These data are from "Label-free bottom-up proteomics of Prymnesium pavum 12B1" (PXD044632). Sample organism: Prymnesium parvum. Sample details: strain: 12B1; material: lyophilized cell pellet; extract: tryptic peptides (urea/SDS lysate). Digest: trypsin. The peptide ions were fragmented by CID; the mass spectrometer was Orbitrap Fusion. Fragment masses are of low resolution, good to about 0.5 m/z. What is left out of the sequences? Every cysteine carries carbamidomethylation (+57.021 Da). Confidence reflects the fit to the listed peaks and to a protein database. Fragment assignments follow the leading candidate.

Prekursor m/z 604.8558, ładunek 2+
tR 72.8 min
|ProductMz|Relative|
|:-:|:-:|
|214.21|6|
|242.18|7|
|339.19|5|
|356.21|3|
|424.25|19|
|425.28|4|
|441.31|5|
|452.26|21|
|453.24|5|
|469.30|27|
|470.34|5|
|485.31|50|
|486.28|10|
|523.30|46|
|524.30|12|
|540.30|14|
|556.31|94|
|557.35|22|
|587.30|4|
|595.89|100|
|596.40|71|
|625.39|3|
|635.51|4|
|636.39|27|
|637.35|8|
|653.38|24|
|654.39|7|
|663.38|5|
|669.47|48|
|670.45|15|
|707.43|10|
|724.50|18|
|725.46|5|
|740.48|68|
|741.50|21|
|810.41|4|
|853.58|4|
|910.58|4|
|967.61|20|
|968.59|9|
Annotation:
- y4, 485.31
- y5, 556.31
- y6, 669.47
- y7, 740.48
- y8, 853.58
- y9, 910.58
- y10, 967.61
- b2, 242.18
- b4, 356.21
- b5, 469.30
- b6, 540.30
- b7, 653.38
- b8, 724.50
- b4-NH3, 339.19
- b5-NH3, 452.26
- b6-NH3, 523.30
- b7-H2O, 635.51
- b7-NH3, 636.39
- b8-NH3, 707.43
- a2, 214.21
- a5, 441.31
- a7, 625.39
- precursor-H2O^2+, 595.89
- b5-NH3 isotope, 453.24
- b5 isotope, 470.34
- y4 isotope, 486.28
- b6-NH3 isotope, 524.30
- y5 isotope, 557.35
- b7-NH3 isotope, 637.35
- b7 isotope, 654.39
- y6 isotope, 670.45
- b8 isotope, 725.46
- y7 isotope, 741.50
- y10 isotope, 968.59
What it could be:
  QLGGIAIAPNVR (confidence 99%)
Modifications: none; Chemical formula: C53H93N17O15; Error: -5.5 ppm; Intensity explained: 87%; From protein: Inorganic diphosphatase (AB1Y20_015178, A0AB34JZM8); Species: Prymnesium parvum; Residues the ladder does not order: Q1-L2, P9-R12